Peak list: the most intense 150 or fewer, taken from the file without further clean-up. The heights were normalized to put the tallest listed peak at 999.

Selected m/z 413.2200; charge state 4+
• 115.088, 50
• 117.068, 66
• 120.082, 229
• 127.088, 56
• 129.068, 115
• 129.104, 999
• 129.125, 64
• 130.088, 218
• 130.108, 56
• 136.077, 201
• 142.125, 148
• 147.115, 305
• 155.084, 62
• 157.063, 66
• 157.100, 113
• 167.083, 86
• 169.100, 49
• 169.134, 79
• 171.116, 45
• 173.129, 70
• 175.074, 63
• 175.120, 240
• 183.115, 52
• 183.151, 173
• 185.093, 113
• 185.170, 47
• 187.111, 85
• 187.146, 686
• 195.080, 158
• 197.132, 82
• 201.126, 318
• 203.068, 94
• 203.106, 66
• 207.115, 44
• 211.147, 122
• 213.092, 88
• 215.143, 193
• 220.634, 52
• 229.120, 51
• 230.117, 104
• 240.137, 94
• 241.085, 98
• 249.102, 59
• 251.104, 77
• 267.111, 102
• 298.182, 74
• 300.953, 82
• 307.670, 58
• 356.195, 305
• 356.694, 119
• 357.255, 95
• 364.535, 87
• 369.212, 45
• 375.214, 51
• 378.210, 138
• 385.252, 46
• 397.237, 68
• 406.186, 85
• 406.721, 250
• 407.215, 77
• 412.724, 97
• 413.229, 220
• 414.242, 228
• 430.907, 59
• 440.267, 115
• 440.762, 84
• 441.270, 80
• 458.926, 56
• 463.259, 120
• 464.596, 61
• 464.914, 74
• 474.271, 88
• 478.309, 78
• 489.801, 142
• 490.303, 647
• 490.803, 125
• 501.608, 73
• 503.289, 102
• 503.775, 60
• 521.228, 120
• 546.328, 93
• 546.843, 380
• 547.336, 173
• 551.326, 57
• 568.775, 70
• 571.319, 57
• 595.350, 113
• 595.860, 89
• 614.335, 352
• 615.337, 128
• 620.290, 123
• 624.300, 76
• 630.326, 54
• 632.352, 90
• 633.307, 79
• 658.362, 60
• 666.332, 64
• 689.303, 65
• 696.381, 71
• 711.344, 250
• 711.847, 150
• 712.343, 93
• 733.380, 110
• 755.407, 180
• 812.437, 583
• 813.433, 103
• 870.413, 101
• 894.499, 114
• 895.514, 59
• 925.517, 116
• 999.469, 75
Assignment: NRAGSPSPQPSGELPR
Probability: 0.90
Not ruled out: none
Elemental formula: C68H112N24O24; Protein: Rho GTPase-activating protein 45 (ARHGAP45, Q92619); Measured neutral mass: 1648.851 Da; Residues whose order the peaks leave open: N1-R2, A3-Q9, L14-P15
Ions assigned: 136.08 -> b_2²⁺, 175.12 -> y_1, 378.21 -> y_7²⁺, 385.25 -> y_3, 568.78 -> b_12²⁺, 571.32 -> y_5, 624.30 -> b_13-H2O²⁺, 633.31 -> b_13²⁺, 658.36 -> y_6, 755.41 -> y_7

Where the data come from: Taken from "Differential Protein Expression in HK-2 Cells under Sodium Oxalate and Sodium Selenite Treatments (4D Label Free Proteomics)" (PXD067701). Biological source: Homo sapiens. Sample conditions: strain: HK-2; material: cells. The protease here was trypsin. For these measurements the instrument was Q Exactive and fragmentation was done by HCD.